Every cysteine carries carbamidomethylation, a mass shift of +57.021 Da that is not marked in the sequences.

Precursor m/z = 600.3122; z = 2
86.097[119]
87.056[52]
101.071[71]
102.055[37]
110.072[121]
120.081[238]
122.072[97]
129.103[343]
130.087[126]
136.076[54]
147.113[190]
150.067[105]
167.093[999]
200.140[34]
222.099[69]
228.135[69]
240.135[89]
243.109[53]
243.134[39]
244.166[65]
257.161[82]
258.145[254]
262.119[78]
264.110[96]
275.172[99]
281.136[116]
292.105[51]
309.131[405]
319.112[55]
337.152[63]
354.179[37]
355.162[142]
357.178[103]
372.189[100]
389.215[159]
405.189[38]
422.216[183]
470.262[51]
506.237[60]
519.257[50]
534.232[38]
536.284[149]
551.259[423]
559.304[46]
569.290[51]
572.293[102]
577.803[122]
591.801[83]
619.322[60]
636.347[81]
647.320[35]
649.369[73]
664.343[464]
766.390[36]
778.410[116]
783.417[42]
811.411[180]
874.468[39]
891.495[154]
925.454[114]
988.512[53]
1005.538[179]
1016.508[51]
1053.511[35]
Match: unknown
Measured neutral mass: 1198.610 Da

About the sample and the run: Organism(s): Borreliella burgdorferi. Sample details: run type: fraction series; strain: B31-5A4; extract: total proteome, high pH reversed-phase fractionation; fraction: fraction 14.